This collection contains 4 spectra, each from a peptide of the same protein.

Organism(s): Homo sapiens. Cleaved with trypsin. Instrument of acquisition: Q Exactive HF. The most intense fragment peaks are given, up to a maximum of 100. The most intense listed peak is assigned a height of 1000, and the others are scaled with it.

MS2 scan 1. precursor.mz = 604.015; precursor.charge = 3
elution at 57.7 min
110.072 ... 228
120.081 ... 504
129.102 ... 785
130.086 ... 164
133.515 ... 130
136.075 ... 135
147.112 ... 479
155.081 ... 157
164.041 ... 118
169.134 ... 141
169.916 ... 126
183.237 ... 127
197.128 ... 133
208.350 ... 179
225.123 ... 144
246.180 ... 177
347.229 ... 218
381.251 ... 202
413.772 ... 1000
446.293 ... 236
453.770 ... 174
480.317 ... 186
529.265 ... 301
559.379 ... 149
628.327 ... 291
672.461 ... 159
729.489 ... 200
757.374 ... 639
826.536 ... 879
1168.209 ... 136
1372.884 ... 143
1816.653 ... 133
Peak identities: {"y1 +K": 147.11, "y2 +V": 246.18, "y3 +T": 347.23, "y4 +V": 446.29, "y5 +L": 559.38, "y6 +L": 672.46, "y7 +G": 729.49, "y8 +P": 826.54, "y8^2": 413.77, "b5": 529.27, "b6 +V": 628.33, "b7 +E": 757.37, "y1-H2O": 129.10, "y1-NH3": 130.09, "internal-PG": 155.08, "internal-PGLL": 381.25, "internal-PGLLV": 480.32}
Rank 1: DGEKVVEINPGLLVTVK - 99%

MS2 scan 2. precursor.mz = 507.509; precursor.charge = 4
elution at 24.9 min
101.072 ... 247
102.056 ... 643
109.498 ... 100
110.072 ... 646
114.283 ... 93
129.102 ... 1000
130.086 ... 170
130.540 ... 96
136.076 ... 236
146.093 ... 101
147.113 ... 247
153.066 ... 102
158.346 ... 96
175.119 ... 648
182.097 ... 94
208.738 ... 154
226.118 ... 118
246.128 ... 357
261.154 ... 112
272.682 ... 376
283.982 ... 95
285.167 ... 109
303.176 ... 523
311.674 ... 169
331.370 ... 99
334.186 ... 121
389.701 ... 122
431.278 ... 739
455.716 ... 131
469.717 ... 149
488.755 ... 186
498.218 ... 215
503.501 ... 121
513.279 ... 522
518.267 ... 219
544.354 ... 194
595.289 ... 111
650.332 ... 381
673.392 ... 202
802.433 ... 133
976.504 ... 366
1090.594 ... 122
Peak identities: {"y1 +R": 175.12, "y2 +Q": 303.18, "y3 +K": 431.28, "y4 +L": 544.35, "y4^2": 272.68, "y5 +E": 673.39, "y6 +E": 802.43, "y8 +SS": 976.50, "y8^2": 488.76, "b2 +QR": 285.17, "b4 +VE": 513.28, "b5 +H": 650.33, "b6^2 +Q": 389.70, "b7^2 +C(+57.02)": 469.72, "a1": 101.07, "immonium E": 102.06, "immonium H": 110.07}
Rank 1: QRVEHQC(+57.02)LSSEELKQR - 99%

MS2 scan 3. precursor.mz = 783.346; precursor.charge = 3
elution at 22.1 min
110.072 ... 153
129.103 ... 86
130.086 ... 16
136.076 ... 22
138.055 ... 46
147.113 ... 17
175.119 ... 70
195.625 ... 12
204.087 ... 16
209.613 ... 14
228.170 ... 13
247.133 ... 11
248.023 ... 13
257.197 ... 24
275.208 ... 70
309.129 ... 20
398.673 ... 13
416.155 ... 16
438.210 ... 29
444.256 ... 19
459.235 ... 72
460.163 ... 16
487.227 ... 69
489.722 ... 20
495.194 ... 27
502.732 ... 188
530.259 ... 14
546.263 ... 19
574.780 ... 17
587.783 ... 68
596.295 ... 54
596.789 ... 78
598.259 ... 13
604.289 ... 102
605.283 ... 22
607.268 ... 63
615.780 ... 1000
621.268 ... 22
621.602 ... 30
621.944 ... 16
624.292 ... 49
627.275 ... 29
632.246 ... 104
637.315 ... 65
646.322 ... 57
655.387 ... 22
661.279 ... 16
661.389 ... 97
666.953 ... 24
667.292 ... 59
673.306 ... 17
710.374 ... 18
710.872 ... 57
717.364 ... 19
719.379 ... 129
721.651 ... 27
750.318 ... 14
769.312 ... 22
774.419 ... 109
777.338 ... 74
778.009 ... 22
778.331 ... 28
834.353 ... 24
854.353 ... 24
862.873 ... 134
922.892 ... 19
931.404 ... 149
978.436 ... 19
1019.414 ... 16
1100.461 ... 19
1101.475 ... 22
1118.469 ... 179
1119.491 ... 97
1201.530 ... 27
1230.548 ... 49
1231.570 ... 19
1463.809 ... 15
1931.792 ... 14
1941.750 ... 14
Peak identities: {"y1 +R": 175.12, "y4 +PTA": 444.26, "y5 +C(+57.02)": 604.29, "y7^2 +RD": 438.21, "y8^2 +E": 502.73, "y10 +PE": 1230.55, "y10^2": 615.78, "y11^2 +D": 673.31, "y13^2 +HA": 777.34, "y14^2 +N": 834.35, "y15^2 +G": 862.87, "y16^2 +H": 931.40, "y17^3 +H": 666.95, "y19^3 +SY": 750.32, "b4": 487.23, "b5 +H": 624.29, "b10": 1118.47, "y10-NH3^2": 607.27, "y15-NH3^2": 854.35, "y16-NH3^2": 922.89, "b7-NH3": 778.33, "b10-H2O": 1100.46, "a4": 459.24, "a5": 596.30, "internal-HGN": 309.13, "internal-PEERD": 627.28, "immonium H": 110.07, "immonium Y": 136.08}
Rank 1: VSYHHGNHADPEERDC(+57.02)PTAR - 99%

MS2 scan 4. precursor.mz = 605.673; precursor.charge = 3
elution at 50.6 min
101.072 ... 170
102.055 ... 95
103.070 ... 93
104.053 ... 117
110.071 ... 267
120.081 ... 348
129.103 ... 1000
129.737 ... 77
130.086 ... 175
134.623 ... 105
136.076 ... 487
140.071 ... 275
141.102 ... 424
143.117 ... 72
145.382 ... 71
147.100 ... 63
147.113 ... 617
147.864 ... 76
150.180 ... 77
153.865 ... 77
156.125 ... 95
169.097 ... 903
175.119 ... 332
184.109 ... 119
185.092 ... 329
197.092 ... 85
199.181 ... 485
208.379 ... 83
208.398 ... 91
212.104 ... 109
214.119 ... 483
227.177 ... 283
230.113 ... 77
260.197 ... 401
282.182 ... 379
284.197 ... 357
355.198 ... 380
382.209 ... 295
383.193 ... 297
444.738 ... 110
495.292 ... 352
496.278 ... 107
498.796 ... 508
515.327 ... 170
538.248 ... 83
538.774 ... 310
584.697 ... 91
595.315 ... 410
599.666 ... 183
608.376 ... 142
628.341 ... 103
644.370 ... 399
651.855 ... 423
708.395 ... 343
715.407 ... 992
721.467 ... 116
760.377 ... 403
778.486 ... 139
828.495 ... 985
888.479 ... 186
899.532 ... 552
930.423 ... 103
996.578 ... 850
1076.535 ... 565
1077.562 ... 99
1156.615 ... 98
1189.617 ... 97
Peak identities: {"y1 +K": 147.11, "y2 +L": 260.20, "y6": 760.38, "y7 +K": 888.48, "y7^2": 444.74, "y9 +GM": 1076.54, "y9^2": 538.77, "y10 +L": 1189.62, "y10^2": 595.32, "y11^2 +L": 651.86, "y12^2 +L": 708.40, "b2 +QT": 230.11, "y1-H2O": 129.10, "y1-NH3": 130.09, "b2-H2O": 212.10, "b4-H2O": 382.21, "b4-NH3": 383.19, "b5-H2O": 495.29, "b5-NH3": 496.28, "b6-H2O": 608.38, "b7-H2O": 721.47, "b8-H2O": 778.49, "a1": 101.07, "parent-H2O^3": 599.67, "internal-GLL": 284.20, "immonium E": 102.06, "immonium M": 104.05}
Rank 1: QTGLLLLGMKENQELK - 99%

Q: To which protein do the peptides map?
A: Peroxisomal sarcosine oxidase (PIPOX, Q9P0Z9).

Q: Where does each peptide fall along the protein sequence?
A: QTGLLLLGMKENQELK (89-104), QRVEHQCLSSEELKQR (113-128), DGEKVVEINPGLLVTVK (171-187), VSYHHGNHADPEERDCPTAR (270-289).

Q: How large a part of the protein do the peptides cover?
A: Of the 390 residues in the protein, the peptides cover 69, or 18%.